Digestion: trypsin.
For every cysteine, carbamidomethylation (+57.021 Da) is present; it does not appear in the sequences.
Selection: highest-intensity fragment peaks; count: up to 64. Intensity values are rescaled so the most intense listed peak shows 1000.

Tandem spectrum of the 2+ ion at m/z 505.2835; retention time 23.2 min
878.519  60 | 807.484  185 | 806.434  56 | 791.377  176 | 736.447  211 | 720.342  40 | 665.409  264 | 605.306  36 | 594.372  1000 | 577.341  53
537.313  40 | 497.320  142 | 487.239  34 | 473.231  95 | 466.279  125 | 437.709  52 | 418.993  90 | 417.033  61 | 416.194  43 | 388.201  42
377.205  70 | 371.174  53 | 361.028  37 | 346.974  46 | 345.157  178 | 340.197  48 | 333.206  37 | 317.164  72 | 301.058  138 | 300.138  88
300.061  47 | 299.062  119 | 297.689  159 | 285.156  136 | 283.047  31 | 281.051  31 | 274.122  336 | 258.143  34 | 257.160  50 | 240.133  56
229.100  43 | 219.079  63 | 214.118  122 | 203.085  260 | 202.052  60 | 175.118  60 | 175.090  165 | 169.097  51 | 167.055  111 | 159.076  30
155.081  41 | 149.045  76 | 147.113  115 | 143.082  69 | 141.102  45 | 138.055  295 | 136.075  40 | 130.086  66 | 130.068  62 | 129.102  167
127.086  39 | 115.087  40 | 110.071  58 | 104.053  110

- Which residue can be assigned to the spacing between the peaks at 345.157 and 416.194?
  The spacing comes out at 71.037. That corresponds to alanine (A), residue mass 71.037.

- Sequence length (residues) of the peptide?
  A total of 10 residues.

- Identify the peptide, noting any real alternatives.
  MAAAAPPPRK
Confidence: almost certain, 99%

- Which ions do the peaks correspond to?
  104.05 [imm. M]; 115.09 [int(AA-CO)]; 129.10 [y1-H2O]; 130.09 [y1-NH3]; 141.10 [int(AP-CO)]; 143.08 [int(AA)]; 147.11 [y1]; 169.10 [int(AP)]; 175.09 [a2]; 203.09 [b2]; 214.12 [int(AAA)]; 240.13 [int(AAP)]; 274.12 [b3]; 285.16 [int(AAAA)]; 297.69 [y5^2]; 317.16 [a4]; 333.21 [y6^2]; 345.16 [b4]; 388.20 [a5]; 416.19 [b5]; 497.32 [y4]; 577.34 [y5-NH3]; 594.37 [y5]; 665.41 [y6]; 736.45 [y7]; 807.48 [y8]; 878.52 [y9]